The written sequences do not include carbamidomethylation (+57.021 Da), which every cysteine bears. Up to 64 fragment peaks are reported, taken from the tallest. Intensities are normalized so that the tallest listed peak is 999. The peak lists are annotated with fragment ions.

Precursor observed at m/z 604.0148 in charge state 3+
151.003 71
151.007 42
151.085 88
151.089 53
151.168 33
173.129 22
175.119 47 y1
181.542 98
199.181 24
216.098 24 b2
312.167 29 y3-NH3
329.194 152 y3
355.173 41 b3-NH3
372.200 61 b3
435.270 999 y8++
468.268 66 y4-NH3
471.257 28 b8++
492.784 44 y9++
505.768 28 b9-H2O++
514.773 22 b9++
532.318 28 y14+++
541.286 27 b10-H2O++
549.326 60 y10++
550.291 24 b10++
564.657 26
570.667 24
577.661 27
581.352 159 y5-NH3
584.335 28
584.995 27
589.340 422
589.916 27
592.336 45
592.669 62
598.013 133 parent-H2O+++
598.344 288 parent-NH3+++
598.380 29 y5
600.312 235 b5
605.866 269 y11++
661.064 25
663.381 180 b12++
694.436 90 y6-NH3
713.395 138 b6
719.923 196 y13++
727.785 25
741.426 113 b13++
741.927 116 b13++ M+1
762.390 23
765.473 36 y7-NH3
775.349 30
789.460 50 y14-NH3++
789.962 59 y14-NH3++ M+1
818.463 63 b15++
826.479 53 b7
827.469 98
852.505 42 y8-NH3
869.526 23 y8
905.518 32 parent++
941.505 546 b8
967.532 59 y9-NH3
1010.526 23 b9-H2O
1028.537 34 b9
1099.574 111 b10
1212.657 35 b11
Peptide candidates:
1. TNRIDILDSALLRPGR - 99%
Modifications: none
Monoisotopic mass: 1809.0221 Da
Precursor error: +0.3 ppm
Matched intensity: 78%
Backbone bonds with an ion: 12 of 15
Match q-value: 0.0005
Protein match: 26S proteasome regulatory subunit 8 (PSMC5, P62195)
Position in protein: 295-310
Cleavage: one end was not made by the enzyme
Order taken from the database: T1-N2, I4-D5, P14-G15

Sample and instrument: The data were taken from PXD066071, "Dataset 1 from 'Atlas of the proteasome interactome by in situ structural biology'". The sample originates from Homo sapiens. Sample details: treatment: in situ SDA crosslinking with UV; fraction: SEC fraction 9. The protease here was trypsin. Spectra were acquired on Orbitrap Eclipse.